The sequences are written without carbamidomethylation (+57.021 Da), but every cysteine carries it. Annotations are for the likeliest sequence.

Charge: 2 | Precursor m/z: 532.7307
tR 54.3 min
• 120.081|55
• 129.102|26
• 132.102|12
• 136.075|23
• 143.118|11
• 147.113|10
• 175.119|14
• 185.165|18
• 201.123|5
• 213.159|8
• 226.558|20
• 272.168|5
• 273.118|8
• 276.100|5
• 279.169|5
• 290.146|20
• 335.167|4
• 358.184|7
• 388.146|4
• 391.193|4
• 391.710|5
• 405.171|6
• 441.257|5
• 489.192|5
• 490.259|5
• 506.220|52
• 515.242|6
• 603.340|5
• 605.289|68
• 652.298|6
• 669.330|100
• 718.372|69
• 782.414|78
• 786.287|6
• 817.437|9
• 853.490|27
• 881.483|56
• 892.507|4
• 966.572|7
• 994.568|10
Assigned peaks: immonium F 120.081 | y1 132.102 | immonium Y 136.075 | y2 279.169 | b6 786.287
Proposed peptide: KSCCSYFL
Confidence: 25%
Alternatives: something unlisted, probability 75%

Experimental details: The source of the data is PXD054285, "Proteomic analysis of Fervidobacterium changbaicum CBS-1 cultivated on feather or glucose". Species of origin: Fervidobacterium changbaicum. Proteolysis: trypsin. The instrument was Orbitrap Exploris 480.